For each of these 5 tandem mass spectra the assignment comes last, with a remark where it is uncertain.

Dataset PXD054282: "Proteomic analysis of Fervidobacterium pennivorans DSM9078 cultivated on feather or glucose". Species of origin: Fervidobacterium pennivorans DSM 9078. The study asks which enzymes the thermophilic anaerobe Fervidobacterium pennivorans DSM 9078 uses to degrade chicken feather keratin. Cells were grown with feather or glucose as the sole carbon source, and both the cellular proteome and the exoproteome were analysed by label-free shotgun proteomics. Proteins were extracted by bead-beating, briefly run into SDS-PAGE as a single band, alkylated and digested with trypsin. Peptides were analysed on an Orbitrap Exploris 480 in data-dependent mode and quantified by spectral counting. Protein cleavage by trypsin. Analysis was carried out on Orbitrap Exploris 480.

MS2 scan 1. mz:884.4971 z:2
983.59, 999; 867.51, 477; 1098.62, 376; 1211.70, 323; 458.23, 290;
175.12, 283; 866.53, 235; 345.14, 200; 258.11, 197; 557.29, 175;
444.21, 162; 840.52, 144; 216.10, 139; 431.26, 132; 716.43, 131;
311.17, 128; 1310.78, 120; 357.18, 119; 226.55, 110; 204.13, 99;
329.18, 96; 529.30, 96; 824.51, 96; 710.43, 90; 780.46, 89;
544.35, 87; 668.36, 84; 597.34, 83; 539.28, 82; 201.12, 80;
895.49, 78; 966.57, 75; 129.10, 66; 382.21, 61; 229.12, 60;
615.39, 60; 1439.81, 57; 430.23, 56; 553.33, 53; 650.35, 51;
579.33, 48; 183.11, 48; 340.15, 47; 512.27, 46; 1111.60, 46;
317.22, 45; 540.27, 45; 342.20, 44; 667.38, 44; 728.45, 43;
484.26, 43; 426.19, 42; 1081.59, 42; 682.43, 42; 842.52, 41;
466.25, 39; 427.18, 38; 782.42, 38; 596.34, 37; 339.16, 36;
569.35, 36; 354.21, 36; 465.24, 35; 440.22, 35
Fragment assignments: 204.13: y2+ +GK; 317.22: y3+ +L; 431.26: y4+ +N; 544.35: y5+ +L; 615.39: y6+ +A; 716.43: y7+ +T; 983.59: y10+ +PGI; 1098.62: y11+ +D; 1211.70: y12+ +I; 1310.78: y13+ +V; 1439.81: y14+ +E; 201.12: b2+ +LS; 329.18: b3+ +Q; 458.23: b4+ +E; 557.29: b5+ +V; 129.10: y1-H2O+; 966.57: y10-NH3+; 1081.59: y11-NH3+; 597.34: y12-H2O++; 183.11: b2-H2O+; 311.17: b3-H2O+; 440.22: b4-H2O+; 539.28: b5-H2O+; 540.27: b5-NH3+; 430.23: a4+; 529.30: a5+; 216.10: SQ internal; 229.12: EV internal; 258.11: QE internal; 342.20: EVI internal; 345.14: SQE internal; 357.18: QEV internal; 444.21: SQEV internal; 553.33: PGITAL internal
Sequence: LSQEVIDPGITALNLGK (confident, 99%)

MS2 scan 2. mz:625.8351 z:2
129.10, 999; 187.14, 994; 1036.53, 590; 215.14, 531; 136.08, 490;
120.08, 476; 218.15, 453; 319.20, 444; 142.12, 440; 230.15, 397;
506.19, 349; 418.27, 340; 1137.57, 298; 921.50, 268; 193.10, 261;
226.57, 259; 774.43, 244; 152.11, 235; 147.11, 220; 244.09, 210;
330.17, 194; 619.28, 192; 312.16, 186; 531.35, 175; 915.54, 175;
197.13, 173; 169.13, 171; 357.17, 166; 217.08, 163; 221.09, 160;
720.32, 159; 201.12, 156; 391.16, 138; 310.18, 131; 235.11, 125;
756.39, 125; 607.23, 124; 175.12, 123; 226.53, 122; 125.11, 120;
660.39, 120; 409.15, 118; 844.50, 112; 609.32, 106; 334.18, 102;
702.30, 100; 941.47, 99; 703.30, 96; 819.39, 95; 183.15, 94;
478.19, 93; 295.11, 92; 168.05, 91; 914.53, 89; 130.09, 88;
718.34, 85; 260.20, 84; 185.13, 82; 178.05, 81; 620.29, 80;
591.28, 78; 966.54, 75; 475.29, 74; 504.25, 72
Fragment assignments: 218.15: y2+ +KA; 319.20: y3+ +T; 418.27: y4+ +V; 531.35: y5+ +I; 660.39: y6+ +E; 774.43: y7+ +N; 921.50: y8+ +F; 1036.53: y9+ +D; 1137.57: y10+ +T; 215.14: b2+ +LT; 330.17: b3+ +D; 591.28: b5+ +FN; 720.32: b6+ +E; 201.12: y2-NH3+; 197.13: b2-H2O+; 312.16: b3-H2O+; 702.30: b6-H2O+; 703.30: b6-NH3+; 187.14: a2+; 217.08: TD internal; 230.15: TK internal; 244.09: NE internal; 357.17: NEI internal; 391.16: FNE internal; 478.19: TDFN internal; 504.25: FNEI internal; 506.19: DFNE internal; 120.08: immonium F
Sequence: LTDFNEIVTKA (confident, 99%)

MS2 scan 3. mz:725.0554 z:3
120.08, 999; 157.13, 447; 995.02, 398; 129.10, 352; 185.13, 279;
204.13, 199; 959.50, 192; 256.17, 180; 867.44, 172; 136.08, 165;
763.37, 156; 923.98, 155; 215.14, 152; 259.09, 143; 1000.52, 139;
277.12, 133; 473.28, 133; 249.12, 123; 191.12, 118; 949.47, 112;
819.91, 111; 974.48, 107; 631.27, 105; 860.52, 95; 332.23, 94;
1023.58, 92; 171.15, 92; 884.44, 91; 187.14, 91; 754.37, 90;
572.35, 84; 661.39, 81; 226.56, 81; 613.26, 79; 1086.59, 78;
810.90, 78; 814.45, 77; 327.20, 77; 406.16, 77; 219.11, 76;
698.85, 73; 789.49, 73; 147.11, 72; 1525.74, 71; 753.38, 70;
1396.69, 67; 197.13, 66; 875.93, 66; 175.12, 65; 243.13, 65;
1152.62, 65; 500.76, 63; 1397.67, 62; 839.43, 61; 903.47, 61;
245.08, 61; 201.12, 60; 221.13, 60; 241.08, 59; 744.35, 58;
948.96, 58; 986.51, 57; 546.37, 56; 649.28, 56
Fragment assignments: 175.12: y1+ +R; 473.28: y4+ +LQG; 572.35: y5+ +V; 814.45: y7+ +NQ; 974.48: y8+ +C(cam); 753.38: y12++; 810.90: y13++ +D; 867.44: y14++ +I; 923.98: y15++ +L; 959.50: y16++ +A; 995.02: y17++ +A; 185.13: b2+ +AI; 256.17: b3+ +A; 327.20: b4+ +A; 1086.59: b10+; 986.51: y17-NH3++; 157.13: a2+; 120.08: immonium F
Sequence: AIAALIDRDFIC(cam)NQVLQGR (possible, 50%); or ALAALIDRDFIC(cam)NQVLQGR (possible, 50%)
The sequence fits with Ile and with Leu.

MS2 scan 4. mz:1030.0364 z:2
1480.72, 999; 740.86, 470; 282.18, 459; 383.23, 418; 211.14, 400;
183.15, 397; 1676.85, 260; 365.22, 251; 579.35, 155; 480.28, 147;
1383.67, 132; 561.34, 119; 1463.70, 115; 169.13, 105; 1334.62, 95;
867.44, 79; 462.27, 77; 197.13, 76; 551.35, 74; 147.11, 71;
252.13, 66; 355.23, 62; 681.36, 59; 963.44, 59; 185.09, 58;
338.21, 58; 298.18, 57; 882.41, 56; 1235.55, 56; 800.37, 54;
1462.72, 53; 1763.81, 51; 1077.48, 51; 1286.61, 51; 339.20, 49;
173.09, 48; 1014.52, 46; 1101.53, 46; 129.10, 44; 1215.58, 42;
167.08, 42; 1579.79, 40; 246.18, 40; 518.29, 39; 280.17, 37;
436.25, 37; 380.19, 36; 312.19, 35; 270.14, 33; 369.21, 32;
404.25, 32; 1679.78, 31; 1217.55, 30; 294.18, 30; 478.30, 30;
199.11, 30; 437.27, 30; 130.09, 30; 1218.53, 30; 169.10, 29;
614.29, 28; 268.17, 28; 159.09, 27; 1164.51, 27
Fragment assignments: 147.11: y1+ +K; 246.18: y2+ +V; 404.25: y4+ +SA; 518.29: y5+ +N; 681.36: y6+ +Y; 867.44: y7+ +W; 1101.53: y9+ +SF; 1215.58: y10+ +N; 1286.61: y11+ +A; 1383.67: y12+ +P; 1480.72: y13+ +P; 740.86: y13++; 1579.79: y14+ +V; 1676.85: y15+ +P; 211.14: b2+ +PL; 282.18: b3+ +A; 383.23: b4+ +T; 480.28: b5+ +P; 579.35: b6+ +V; 129.10: y1-H2O+; 130.09: y1-NH3+; 1462.72: y13-H2O+; 1463.70: y13-NH3+; 365.22: b4-H2O+; 462.27: b5-H2O+; 561.34: b6-H2O+; 183.15: a2+; 355.23: a4+; 551.35: a6+; 169.10: PA internal; 169.13: PV-CO internal; 173.09: AT internal; 197.13: PV internal; 199.11: TP internal; 252.13: ATP-H2O internal; 270.14: ATP internal; 280.17: TPV-H2O internal; 294.18: PVP internal; 298.18: TPV internal; 369.21: ATPV internal; 380.19: PPAN internal; 614.29: PPANSF internal; 159.09: immonium W
Sequence: PLATPVPPANSFWYNSAVK (confident, 99%)

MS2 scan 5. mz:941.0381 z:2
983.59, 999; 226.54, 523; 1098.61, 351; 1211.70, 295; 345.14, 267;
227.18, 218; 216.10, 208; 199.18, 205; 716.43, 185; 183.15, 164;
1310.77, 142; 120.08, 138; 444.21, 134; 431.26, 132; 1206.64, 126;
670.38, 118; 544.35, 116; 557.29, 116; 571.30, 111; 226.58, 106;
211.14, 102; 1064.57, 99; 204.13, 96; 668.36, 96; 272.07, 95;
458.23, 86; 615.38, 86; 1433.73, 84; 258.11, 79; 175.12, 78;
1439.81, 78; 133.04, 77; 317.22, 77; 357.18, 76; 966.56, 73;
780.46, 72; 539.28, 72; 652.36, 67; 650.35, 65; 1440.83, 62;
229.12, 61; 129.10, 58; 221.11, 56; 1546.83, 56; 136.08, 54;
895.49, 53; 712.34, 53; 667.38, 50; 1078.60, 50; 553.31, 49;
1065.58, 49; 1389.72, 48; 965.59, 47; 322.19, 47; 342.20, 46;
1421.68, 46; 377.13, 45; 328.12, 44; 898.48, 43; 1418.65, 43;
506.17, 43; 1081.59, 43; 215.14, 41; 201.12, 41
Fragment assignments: 204.13: y2+ +GK; 317.22: y3+ +L; 431.26: y4+ +N; 544.35: y5+ +L; 615.38: y6+ +A; 716.43: y7+ +T; 983.59: y10+ +PGI; 1098.61: y11+ +D; 1211.70: y12+ +I; 1310.77: y13+ +V; 1439.81: y14+ +E; 227.18: b2+ +LL; 571.30: b5+ +SQE; 670.38: b6+ +V; 898.48: b8+ +ID; 129.10: y1-H2O+; 965.59: y10-H2O+; 966.56: y10-NH3+; 1081.59: y11-NH3+; 652.36: b6-H2O+; 1546.83: b15-H2O+; 199.18: a2+; 201.12: LS internal; 215.14: IT internal; 216.10: SQ internal; 229.12: EV internal; 258.11: QE internal; 342.20: EVI internal; 345.14: SQE internal; 357.18: QEV internal; 444.21: SQEV internal; 458.23: LSQE internal
Sequence: LLSQEVIDPGITALNLGK (confident, 99%)